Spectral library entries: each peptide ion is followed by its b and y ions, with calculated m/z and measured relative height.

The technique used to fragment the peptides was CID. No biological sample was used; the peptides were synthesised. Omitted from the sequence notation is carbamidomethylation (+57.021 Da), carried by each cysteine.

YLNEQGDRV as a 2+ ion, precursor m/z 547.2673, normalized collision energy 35
274.187: 9 = y_2
277.155: 26 = b_2
389.214: 5 = y_3
391.198: 17 = b_3
409.194: 16 = y_7²⁺
446.236: 49 = y_4
465.736: 11 = y_8²⁺
488.728: 41 = b_8²⁺
520.240: 15 = b_4
574.294: 30 = y_5
648.299: 14 = b_5
703.337: 28 = y_6
705.320: 2 = b_6
817.380: 100 = y_7
820.347: 4 = b_7
930.464: 3 = y_8

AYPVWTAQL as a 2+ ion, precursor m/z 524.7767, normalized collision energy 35
235.108: 6 = b_2
260.160: 9 = y_2
331.198: 17 = y_3
332.160: 7 = b_3
431.229: 42 = b_4
432.245: 75 = y_4
617.308: 100 = b_5
618.325: 60 = y_5
717.393: 4 = y_6
718.356: 23 = b_6
789.393: 11 = b_7
814.446: 12 = y_7
917.452: 19 = b_8

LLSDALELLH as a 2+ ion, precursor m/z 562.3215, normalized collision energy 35
227.175: 18 = b_2
269.161: 2 = y_2
314.207: 3 = b_3
382.245: 7 = y_3
429.234: 4 = b_4
449.237: 3 = y_8²⁺
500.271: 7 = b_5
505.779: 3 = y_9²⁺
511.287: 16 = y_4
613.356: 8 = b_6
624.372: 16 = y_5
695.409: 9 = y_6
742.398: 6 = b_7
810.436: 9 = y_7
855.482: 3 = b_8
897.468: 100 = y_8
968.566: 3 = b_9
1010.552: 3 = y_9

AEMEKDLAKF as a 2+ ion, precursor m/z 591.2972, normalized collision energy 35
201.087: 14 = b_2
294.181: 26 = y_2
295.136: 7 = b_5²⁺
332.127: 10 = b_3
365.218: 10 = y_3
409.192: 14 = b_7²⁺
425.737: 9 = y_7²⁺
444.710: 69 = b_8²⁺
461.170: 14 = b_4
478.302: 41 = y_4
491.257: 100 = y_8²⁺
508.758: 73 = b_9²⁺
555.779: 31 = y_9²⁺
704.292: 27 = b_6
721.424: 19 = y_6
817.376: 27 = b_7
850.467: 13 = y_7
888.413: 97 = b_8
981.507: 17 = y_8
1016.508: 14 = b_9

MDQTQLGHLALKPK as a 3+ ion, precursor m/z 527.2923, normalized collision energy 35
244.166: 2 = y_2
247.075: 10 = b_2
375.133: 5 = b_3
403.766: 3 = y_7²⁺
432.277: 13 = y_8²⁺
456.206: 3 = b_8²⁺
476.181: 3 = b_4
485.345: 4 = y_4
488.819: 17 = y_9²⁺
512.748: 4 = b_9²⁺
548.266: 2 = b_10²⁺
552.848: 6 = y_10²⁺
556.382: 5 = y_5
603.372: 25 = y_11²⁺
604.240: 21 = b_5
667.401: 65 = y_12²⁺
669.466: 6 = y_6
717.324: 8 = b_6
724.915: 100 = y_13²⁺